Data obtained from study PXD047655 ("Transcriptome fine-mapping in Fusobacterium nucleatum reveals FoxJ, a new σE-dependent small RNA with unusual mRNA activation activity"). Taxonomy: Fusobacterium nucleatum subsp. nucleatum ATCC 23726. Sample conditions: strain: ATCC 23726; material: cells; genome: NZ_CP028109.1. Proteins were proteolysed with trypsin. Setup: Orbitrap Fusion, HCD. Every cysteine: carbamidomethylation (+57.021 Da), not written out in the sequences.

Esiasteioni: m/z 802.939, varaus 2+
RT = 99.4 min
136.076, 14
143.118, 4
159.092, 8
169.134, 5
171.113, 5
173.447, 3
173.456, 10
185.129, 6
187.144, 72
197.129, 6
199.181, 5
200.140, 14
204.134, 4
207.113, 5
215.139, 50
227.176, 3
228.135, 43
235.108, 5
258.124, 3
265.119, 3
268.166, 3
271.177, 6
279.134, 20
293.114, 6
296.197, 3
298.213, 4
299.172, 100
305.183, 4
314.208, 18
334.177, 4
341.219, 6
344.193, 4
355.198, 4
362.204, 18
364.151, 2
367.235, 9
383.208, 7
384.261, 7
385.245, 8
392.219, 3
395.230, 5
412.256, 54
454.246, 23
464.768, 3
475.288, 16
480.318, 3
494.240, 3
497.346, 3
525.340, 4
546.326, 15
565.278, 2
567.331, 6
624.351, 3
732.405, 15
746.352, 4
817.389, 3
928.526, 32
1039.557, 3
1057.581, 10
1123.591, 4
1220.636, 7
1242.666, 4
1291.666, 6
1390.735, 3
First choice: TIVAYEPVWAIGTGK
Match probability: 99%
Theoretical neutral mass: 1603.8610 Da | Intensity explained: 54% | Bond coverage: 10 of 14 | Neutral mass: 1603.863 Da
Marked peaks: 136.08: immonium Y, 143.12: int VA-28, 159.09: immonium W, 171.11: int VA, 185.13: int AI, 187.14: a2, 197.13: b2-18, 204.13: y2, 207.11: int AY-28, 215.14: b2, 235.11: int AY, 258.12: int WA, 265.12: int YE-28, 293.11: int YE, 296.20: b3-18, 305.18: y3, 314.21: b3, 334.18: int VAY, 344.19: y4-18, 362.20: y4, 364.15: int AYE, 367.24: b4-18, 383.21: int PVW, 385.25: b4, 454.25: int PVWA, 464.77: y9^2, 475.29: y5, 546.33: y6, 567.33: int PVWAI, 624.35: int PVWAIG, 732.41: y7, 928.53: y9, 1039.56: y10-18, 1220.64: y11, 1291.67: y12, 1390.74: y13